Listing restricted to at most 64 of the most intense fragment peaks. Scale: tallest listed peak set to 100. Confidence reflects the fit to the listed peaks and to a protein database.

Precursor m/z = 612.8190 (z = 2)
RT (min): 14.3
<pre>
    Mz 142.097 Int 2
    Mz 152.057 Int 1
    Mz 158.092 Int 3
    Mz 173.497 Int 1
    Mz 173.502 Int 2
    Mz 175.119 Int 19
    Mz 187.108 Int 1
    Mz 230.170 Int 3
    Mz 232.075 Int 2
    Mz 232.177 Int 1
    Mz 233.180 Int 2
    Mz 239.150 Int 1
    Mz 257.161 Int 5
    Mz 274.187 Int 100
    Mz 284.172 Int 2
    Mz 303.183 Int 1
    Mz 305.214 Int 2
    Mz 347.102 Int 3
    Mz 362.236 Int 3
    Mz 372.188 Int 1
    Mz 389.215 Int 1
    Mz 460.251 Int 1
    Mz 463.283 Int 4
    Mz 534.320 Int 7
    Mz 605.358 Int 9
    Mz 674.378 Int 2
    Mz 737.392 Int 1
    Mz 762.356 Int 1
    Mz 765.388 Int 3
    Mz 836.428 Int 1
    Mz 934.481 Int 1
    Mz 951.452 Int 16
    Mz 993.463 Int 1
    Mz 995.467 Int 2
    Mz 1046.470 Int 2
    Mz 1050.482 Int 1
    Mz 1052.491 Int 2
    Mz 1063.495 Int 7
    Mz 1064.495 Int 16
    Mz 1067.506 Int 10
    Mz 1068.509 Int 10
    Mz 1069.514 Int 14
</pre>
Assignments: {"175.119": "y1 +R", "274.187": "y2 +V", "389.215": "y3 +D", "460.251": "y4 +A", "762.356": "y7 +AAC(+57.02)", "362.236": "b1 +(+304.21)-G", "463.283": "b2 +T", "534.320": "b3 +A", "605.358": "b4 +A", "765.388": "b5 +C(+57.02)", "836.428": "b6 +A", "951.452": "b7 +D", "158.092": "y1-NH3", "257.161": "y2-NH3", "372.188": "y3-NH3", "737.392": "a5", "232.075": "internal-AC(+57.02)", "347.102": "internal-C(+57.02)AD", "305.214": "tag ion"}
Top candidate: (+304.21)-GTAAC(+57.02)ADVR
How sure: secure, 99%
Mass error: -1.5 ppm | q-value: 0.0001 | From protein: Vacuolar protein sorting-associated protein 52 homolog (Vps52, O55166) | Taxon: Rattus norvegicus | Measured neutral mass: 1223.623 Da

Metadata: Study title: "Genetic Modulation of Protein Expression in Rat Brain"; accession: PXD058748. The sample originates from Rattus norvegicus. The sample: material: whole brain. Digestion of the proteins employed trypsin. Precursors were fragmented using HCD; instrument: Orbitrap Fusion.